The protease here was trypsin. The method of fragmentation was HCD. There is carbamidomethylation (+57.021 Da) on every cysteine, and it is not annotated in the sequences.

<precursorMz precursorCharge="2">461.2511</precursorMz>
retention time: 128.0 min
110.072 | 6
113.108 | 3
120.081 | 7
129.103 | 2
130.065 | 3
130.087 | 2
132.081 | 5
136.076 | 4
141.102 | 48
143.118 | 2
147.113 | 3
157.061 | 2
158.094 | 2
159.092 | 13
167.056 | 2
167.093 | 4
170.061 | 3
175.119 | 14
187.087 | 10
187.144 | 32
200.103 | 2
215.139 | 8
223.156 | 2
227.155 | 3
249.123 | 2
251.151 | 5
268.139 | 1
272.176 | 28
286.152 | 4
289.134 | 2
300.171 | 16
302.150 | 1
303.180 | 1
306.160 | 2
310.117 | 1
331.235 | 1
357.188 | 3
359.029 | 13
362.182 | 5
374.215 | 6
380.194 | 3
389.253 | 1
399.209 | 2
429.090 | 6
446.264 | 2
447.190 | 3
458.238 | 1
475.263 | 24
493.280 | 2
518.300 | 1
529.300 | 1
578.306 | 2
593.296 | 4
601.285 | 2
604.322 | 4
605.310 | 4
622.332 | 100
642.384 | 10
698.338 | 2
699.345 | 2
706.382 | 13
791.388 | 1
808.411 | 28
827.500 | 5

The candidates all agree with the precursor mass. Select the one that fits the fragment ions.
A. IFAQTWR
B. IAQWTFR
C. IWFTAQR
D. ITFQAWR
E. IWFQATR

Option C. Matches among the b and y ions: 2 for A, 2 for B, 7 for C, 3 for D and 5 for E.

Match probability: 98%
Peak assignments:
imm(F): 120.081
y1-NH3: 158.094
imm(W): 159.092
y1: 175.119
AQ internal: 200.103
FT internal: 249.123
a2: 272.176
y2-NH3: 286.152
b2: 300.171
y2: 303.180
y3-NH3: 357.188
y3: 374.215
y4-NH3: 458.238
y4: 475.263
y5-H2O: 604.322
y5-NH3: 605.310
y5: 622.332
y6-NH3: 791.388
y6: 808.411